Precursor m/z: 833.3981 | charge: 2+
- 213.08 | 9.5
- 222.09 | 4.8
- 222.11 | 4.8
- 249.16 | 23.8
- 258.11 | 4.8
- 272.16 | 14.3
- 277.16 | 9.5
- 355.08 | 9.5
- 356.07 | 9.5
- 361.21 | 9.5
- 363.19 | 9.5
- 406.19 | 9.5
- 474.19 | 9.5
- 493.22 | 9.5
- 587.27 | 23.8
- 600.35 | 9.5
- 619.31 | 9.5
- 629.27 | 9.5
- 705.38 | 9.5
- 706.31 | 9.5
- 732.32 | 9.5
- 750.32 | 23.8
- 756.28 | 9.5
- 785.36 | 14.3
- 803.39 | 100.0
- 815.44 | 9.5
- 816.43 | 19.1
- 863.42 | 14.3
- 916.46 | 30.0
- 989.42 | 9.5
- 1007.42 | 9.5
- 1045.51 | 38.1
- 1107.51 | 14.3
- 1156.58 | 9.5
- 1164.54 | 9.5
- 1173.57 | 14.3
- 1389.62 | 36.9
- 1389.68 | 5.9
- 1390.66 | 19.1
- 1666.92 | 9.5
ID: YISEQEIPSDDLEK
Est. probability: 99%
Elemental formula: C72H112N16O29 | Cleavages seen: 8 of 13 | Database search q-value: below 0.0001 | Measured neutral mass: 1664.782 Da
Peak labels: a2 249.16, internal EQ 258.11, b2 277.16, internal SEQE 474.19, y5 619.31, y6 706.31, b6-H2O 732.32, b6 750.32, y7-H2O 785.36, y7 803.39, b7 863.42, y8 916.46, y9 1045.51, y10 1173.57, y12 1389.62, b12 1390.66

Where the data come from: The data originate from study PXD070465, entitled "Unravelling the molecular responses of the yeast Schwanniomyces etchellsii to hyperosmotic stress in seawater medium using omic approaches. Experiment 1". Experimental condition: organism: Schwanniomyces etchellsii; strain: CECT 11406; material: yeast cells. Enzyme: trypsin. What were the spectra measured on? TripleTOF 6600+.